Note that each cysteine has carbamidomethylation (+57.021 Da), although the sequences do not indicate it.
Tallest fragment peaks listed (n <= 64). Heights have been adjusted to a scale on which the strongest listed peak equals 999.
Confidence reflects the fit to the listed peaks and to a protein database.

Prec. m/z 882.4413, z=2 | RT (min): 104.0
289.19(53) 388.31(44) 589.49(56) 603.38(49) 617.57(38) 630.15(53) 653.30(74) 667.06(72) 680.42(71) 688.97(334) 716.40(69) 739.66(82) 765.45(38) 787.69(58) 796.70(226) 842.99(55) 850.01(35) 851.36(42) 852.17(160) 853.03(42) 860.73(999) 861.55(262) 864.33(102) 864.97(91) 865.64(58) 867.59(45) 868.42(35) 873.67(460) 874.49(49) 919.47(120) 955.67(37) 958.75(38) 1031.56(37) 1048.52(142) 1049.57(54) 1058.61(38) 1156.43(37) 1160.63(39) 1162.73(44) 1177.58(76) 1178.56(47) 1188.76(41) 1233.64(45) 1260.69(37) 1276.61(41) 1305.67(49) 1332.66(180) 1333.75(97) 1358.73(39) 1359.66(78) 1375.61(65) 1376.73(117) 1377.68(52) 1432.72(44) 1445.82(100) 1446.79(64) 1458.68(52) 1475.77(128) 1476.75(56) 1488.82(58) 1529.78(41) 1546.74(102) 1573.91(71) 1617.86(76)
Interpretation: [Carbamyl]-EYWRQLEEQAVAAK
ID confidence: 85%
Chemical formula: C78H118N22O25
Calculated monoisotopic mass: 1762.8638 Da
Intensity explained: 42%
Protein's organism: Bacillus subtilis
Observed mass: 1762.868 Da
Peaks accounted for: y3 = 289.19, y4 = 388.31, y7 = 716.40, y13++ = 796.70, b6 = 919.47, b7 = 1048.52, b8 = 1177.58, b9 = 1305.67, b10 = 1376.73, b10++ = 688.97, b11 = 1475.77, b12 = 1546.74, b13 = 1617.86, y13-H2O = 1573.91, b7-NH3 = 1031.56, b8-NH3 = 1160.63, b10-H2O = 1358.73, b10-NH3 = 1359.66, b11-NH3 = 1458.68, b12-NH3 = 1529.78, prec-H2O++ = 873.67, b7 isotope = 1049.57, b8 isotope = 1178.56, b10 isotope = 1377.68, b11 isotope = 1476.75

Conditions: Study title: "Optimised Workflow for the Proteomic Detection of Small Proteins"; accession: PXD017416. This one is from Bacillus subtilis subsp. subtilis str. 168. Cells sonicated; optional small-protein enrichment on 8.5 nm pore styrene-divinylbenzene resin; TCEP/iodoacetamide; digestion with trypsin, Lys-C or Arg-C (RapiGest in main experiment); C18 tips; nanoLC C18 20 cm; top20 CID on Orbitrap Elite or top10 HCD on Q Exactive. Conditions of this sample: strain: 168 trp+; material: cells; extract: Lys-C digest; method: LTQ Orbitrap Elite, CID. Protease: trypsin. Acquired with CID fragmentation. Fragment m/z values are accurate only to about 0.5.